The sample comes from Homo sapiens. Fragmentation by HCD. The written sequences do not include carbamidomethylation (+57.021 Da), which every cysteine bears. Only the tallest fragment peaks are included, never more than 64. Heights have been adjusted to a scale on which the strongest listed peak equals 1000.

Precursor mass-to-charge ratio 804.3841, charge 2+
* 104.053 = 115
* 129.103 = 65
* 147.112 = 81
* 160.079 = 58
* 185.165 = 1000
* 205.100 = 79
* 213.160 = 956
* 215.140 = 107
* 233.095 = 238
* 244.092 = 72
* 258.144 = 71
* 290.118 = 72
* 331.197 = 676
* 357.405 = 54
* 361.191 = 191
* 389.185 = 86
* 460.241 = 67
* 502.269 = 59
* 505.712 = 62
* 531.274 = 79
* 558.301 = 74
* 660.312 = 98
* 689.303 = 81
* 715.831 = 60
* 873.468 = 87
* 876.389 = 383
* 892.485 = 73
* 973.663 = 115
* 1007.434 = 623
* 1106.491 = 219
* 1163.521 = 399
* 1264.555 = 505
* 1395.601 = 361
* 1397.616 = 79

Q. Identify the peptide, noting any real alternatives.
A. VIMTGVMTDEAEPSK (prob. 0.99)

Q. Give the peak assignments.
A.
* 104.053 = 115 [imm M]
* 129.103 = 65 [y1-H2O]
* 147.112 = 81 [y1]
* 160.079 = 58 [unassigned]
* 185.165 = 1000 [a2]
* 205.100 = 79 [int. MT-CO]
* 213.160 = 956 [b2]
* 215.140 = 107 [unassigned]
* 233.095 = 238 [int. MT]
* 244.092 = 72 [unassigned]
* 258.144 = 71 [int. TGV]
* 290.118 = 72 [int. MTG]
* 331.197 = 676 [y3]
* 357.405 = 54 [unassigned]
* 361.191 = 191 [unassigned]
* 389.185 = 86 [int. MTGV]
* 460.241 = 67 [y4]
* 502.269 = 59 [b5]
* 505.712 = 62 [unassigned]
* 531.274 = 79 [y5]
* 558.301 = 74 [unassigned]
* 660.312 = 98 [y6]
* 689.303 = 81 [y13-H2O^2]
* 715.831 = 60 [unassigned]
* 873.468 = 87 [unassigned]
* 876.389 = 383 [y8]
* 892.485 = 73 [unassigned]
* 973.663 = 115 [unassigned]
* 1007.434 = 623 [y9]
* 1106.491 = 219 [y10]
* 1163.521 = 399 [y11]
* 1264.555 = 505 [y12]
* 1395.601 = 361 [y13]
* 1397.616 = 79 [unassigned]

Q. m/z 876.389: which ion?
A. What appears at m/z 876.389 is y8, namely the last 8 residues (TDEAEPSK), charge 1+.